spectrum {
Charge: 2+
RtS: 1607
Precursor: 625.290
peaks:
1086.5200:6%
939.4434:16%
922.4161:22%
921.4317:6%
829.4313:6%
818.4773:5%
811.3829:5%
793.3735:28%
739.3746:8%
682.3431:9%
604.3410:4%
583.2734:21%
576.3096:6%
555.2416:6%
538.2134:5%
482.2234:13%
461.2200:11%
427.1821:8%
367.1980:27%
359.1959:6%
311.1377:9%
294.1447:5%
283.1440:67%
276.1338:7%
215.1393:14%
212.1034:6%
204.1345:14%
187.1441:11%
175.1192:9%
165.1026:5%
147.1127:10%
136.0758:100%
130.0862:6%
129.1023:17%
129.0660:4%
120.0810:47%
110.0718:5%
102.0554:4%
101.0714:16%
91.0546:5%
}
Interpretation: YFQT[Formyl]VTDYGK - very likely, 90%
Elemental formula: C58H80N12O19; Monoisotopic mass: 1248.5663 Da; Bonds covered: 9 of 9; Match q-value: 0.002; Precursor neutral mass: 1248.565 Da
Fragment annotation:
- imm. Y, 136.0758
- a2, 283.1440
- imm. F, 120.0810
- y7-H2O, 793.3735
- y3, 367.1980
- y8-NH3, 922.4161
- y5, 583.2734
- y1-H2O, 129.1023
- imm. Q, 101.0714
- y8, 939.4434
- y2, 204.1345
- y4, 482.2234
- y8-H2O++, 461.2200
- y1, 147.1127
- y6, 682.3431
- b2, 311.1377
- internal-FQ, 276.1338
- y8-H2O, 921.4317
- y1-NH3, 130.0862
- y9, 1086.5200
- y7, 811.3829

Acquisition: This one is from Ursus arctos arctos. Conditions of this sample: material: blood plasma (EDTA); extract: 50K MWCO filter permeate. Proteins were digested with trypsin. MS2 spectra: HCD, acquired on Q Exactive HF.